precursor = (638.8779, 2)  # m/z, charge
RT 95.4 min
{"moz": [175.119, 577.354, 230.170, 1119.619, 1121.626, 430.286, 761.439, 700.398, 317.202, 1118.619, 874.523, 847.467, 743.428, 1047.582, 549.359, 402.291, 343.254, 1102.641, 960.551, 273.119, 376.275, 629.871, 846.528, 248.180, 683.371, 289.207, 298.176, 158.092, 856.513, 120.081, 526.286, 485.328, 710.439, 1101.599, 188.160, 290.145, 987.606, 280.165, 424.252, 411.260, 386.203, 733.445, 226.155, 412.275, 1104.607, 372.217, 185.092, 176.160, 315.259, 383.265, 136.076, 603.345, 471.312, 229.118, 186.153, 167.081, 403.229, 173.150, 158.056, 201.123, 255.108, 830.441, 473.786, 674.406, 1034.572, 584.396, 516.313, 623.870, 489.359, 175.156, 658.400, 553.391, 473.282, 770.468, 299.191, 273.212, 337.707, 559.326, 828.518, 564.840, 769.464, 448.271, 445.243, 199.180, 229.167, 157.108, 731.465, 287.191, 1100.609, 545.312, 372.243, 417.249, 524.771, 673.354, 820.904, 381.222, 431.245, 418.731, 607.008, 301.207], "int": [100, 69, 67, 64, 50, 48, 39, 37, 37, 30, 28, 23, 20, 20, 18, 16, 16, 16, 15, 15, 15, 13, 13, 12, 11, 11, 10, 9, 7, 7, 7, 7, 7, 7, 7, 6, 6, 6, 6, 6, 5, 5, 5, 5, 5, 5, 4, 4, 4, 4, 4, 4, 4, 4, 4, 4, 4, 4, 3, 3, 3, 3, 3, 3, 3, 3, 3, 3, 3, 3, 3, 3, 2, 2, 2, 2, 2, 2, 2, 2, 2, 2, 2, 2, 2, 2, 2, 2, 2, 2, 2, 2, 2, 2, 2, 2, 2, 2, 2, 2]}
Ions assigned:
| m/z | ion |
|---|---|
| 175.119 | y1 +R |
| 290.145 | y2 +D |
| 403.229 | y3 +I |
| 516.313 | y4 +L |
| 603.345 | y5 +S |
| 700.398 | y6 +P |
| 847.467 | y7 +F |
| 960.551 | y8 +L |
| 317.202 | b1 +[TMT6plex]-S |
| 430.286 | b2 +L |
| 577.354 | b3 +F |
| 674.406 | b4 +P |
| 761.439 | b5 +S |
| 874.523 | b6 +L |
| 987.606 | b7 +I |
| 1102.641 | b8 +D |
| 157.108 | y1-H2O |
| 158.092 | y1-NH3 |
| 273.119 | y2-NH3 |
| 386.203 | y3-NH3 |
| 683.371 | y6-NH3 |
| 830.441 | y7-NH3 |
| 412.275 | b2-H2O |
| 743.428 | b5-H2O |
| 856.513 | b6-H2O |
| 289.207 | a1 |
| 402.291 | a2 |
| 549.359 | a3 |
| 733.445 | a5 |
| 846.528 | a6 |
| 629.871 | p-H2O++ |
| 167.081 | PS-H2O internal |
| 185.092 | PS internal |
| 201.123 | SL internal |
| 229.118 | ID internal |
| 280.165 | PSL-H2O internal |
| 298.176 | PSL internal |
| 411.260 | PSLI internal |
| 445.243 | LFPS internal |
| 526.286 | PSLID internal |
| 120.081 | imm. F |
| 230.170 | cleaved tag |
Hits: {"[TMT6plex]-SLFPSLIDR": "99%"}
Error: +1.8 ppm
Matched intensity: 66%
Taxon: Drosophila melanogaster
Measured neutral mass: 1275.741 Da

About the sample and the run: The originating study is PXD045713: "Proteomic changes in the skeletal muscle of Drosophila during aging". The biological material was derived from Drosophila melanogaster. Sample conditions: run type: fraction series; strain: w1118; material: thorax (skeletal muscle), male; mixed conditions: age 1 week and 8 weeks; fraction: 10. Protease for the digest: trypsin. Acquisition: HCD on Orbitrap Fusion.